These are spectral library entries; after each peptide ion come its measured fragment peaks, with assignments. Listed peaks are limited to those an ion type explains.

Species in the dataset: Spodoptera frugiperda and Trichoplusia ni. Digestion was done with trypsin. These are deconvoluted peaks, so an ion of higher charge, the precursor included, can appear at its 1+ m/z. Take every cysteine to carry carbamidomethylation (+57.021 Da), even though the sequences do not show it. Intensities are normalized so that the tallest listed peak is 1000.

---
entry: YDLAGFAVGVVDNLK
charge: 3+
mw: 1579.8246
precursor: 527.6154
peaks:
- Mz: 120.08
  h: 110
  assignment: "Imm-F"
- Mz: 129.10
  h: 118
  assignment: "y_1-H2O"
- Mz: 136.08
  h: 107
  assignment: "Imm-Y"
- Mz: 147.11
  h: 41
  assignment: "y_1"
- Mz: 157.10
  h: 86
  assignment: "int VG"
- Mz: 251.10
  h: 38
  assignment: "a_2"
- Mz: 256.17
  h: 31
  assignment: "int VGV"
- Mz: 260.20
  h: 54
  assignment: "y_2"
- Mz: 276.14
  h: 42
  assignment: "int AGF"
- Mz: 279.10
  h: 41
  assignment: "b_2"
- Mz: 329.15
  h: 41
  assignment: "int VDN"
- Mz: 374.24
  h: 29
  assignment: "y_3"
- Mz: 489.27
  h: 178
  assignment: "y_4"
- Mz: 588.33
  h: 572
  assignment: "y_5"
- Mz: 667.31
  h: 103
  assignment: "b_6"
- Mz: 687.41
  h: 139
  assignment: "y_6"
- Mz: 738.34
  h: 162
  assignment: "b_7"
- Mz: 744.43
  h: 1000
  assignment: "y_7"
- Mz: 843.50
  h: 101
  assignment: "y_8"
Probability correct: 99%

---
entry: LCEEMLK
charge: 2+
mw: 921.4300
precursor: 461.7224
peaks:
- Mz: 129.10
  h: 91
  assignment: "y_1-H2O"
- Mz: 130.09
  h: 98
  assignment: "y_1-NH3"
- Mz: 147.11
  h: 160
  assignment: "y_1"
- Mz: 246.13
  h: 73
  assignment: "a_2"
- Mz: 260.20
  h: 111
  assignment: "y_2"
- Mz: 274.12
  h: 110
  assignment: "b_2"
- Mz: 390.13
  h: 100
  assignment: "int EEM"
- Mz: 391.24
  h: 105
  assignment: "y_3"
- Mz: 405.18
  h: 85
  assignment: "y_6++"
- Mz: 419.12
  h: 268
  assignment: "int CEE"
- Mz: 520.28
  h: 122
  assignment: "y_4"
- Mz: 550.17
  h: 124
  assignment: "int CEEM"
- Mz: 631.31
  h: 51
  assignment: "y_5-H2O"
- Mz: 649.32
  h: 434
  assignment: "y_5"
- Mz: 792.33
  h: 42
  assignment: "y_6-NH3"
- Mz: 809.35
  h: 1000
  assignment: "y_6"
Probability correct: 99%